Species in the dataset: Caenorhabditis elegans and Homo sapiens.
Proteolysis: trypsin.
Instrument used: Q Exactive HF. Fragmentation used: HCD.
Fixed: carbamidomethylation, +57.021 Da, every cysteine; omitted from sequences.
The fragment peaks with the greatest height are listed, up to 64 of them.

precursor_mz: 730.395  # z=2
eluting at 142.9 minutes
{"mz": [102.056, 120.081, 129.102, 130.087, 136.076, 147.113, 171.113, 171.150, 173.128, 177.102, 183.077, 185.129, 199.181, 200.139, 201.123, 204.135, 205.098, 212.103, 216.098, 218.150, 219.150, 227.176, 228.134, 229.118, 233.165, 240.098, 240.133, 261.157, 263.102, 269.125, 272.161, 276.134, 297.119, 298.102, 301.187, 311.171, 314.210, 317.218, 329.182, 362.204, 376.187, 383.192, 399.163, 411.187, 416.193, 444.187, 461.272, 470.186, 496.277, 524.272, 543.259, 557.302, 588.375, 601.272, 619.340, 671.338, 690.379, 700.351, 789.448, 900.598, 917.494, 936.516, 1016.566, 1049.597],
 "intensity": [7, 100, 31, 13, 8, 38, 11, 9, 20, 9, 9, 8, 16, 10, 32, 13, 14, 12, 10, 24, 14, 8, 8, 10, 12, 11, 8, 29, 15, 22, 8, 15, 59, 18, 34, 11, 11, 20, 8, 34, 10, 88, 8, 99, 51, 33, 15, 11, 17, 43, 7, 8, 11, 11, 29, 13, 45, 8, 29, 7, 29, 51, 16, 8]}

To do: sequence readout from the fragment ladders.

Precursor (2+) at m/z 730.395: neutral mass 1458.775 Da.

y series, C-terminal residue first, counted from water plus a proton (19.018):
y1 147.113: +128.095 = K
y2 261.157: +114.044 = N
y3 362.204: +101.047 = T
y4 461.272: +99.068 = V
y6 619.340: +158.068 = a mass that would fit A + S, or G + T
y7 690.379: +71.039 = A
y8 789.448: +99.069 = V
y9 936.516: +147.068 = F
y10 1049.597: +113.081 = L/I
From the last y ion to the whole peptide (MH+): 410.19 = an unresolved gap

Reading from the N-terminal end, the b series starts at a proton (1.007):
b 183.077: +182.070 = an unresolved gap
b 298.102: +115.025 = D
b 411.187: +113.085 = L/I
b 524.272: +113.085 = L/I
b 671.338: +147.066 = F

From these steps alone: {182.070}DLLFVA{158.068}VTNK. Any L could be I.

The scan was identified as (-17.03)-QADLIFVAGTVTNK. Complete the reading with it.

182.070 = (-17.03)-QA (calculated 182.069)
158.068 = GT (calculated 158.069)
Calculated mass 1458.772 Da; observed 1458.775 Da.

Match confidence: 99%
Annotation: 147.113 = y(1)+ +K, 261.157 = y(2)+ +N, 362.204 = y(3)+ +T, 461.272 = y(4)+ +V, 619.340 = y(6)+ +GT, 690.379 = y(7)+ +A, 789.448 = y(8)+ +V, 936.516 = y(9)+ +F, 1049.597 = y(10)+ +I, 183.077 = b(2)+ +(-17.03)-QA, 298.102 = b(3)+ +D, 411.187 = b(4)+ +L, 524.272 = b(5)+ +I, 671.338 = b(6)+ +F, 129.102 = y(1)-H2O+, 130.087 = y(1)-NH3+, 383.192 = a(4)+, 496.277 = a(5)+, 171.113 = int(VA), 173.128 = int(TV-CO), 199.181 = int(LI-CO), 201.123 = int(TV), 216.098 = int(TN), 227.176 = int(LI), 228.134 = int(VAG), 229.118 = int(DL), 329.182 = int(VAGT), 120.081 = immonium F